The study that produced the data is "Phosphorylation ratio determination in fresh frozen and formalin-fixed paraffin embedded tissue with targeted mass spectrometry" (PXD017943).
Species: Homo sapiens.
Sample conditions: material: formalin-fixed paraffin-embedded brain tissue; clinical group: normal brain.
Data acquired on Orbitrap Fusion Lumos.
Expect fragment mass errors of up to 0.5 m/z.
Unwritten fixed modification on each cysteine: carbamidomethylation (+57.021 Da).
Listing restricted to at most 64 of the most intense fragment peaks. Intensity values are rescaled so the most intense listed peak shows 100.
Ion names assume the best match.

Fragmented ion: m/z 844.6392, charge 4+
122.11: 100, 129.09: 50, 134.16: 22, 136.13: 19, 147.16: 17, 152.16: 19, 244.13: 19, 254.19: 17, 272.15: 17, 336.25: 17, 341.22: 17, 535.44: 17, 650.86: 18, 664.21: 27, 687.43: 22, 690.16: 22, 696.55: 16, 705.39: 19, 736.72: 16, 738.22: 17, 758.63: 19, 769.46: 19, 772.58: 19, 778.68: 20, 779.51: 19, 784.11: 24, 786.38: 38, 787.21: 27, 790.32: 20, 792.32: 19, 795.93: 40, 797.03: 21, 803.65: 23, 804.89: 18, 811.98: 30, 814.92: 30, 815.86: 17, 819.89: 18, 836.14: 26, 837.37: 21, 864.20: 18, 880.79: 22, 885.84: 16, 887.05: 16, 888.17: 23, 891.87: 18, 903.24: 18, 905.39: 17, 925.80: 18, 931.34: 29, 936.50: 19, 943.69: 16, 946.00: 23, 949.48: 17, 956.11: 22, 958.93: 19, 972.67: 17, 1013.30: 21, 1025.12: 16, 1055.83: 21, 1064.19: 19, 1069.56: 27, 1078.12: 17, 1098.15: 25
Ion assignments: nothing assigned
Proposed peptide: none found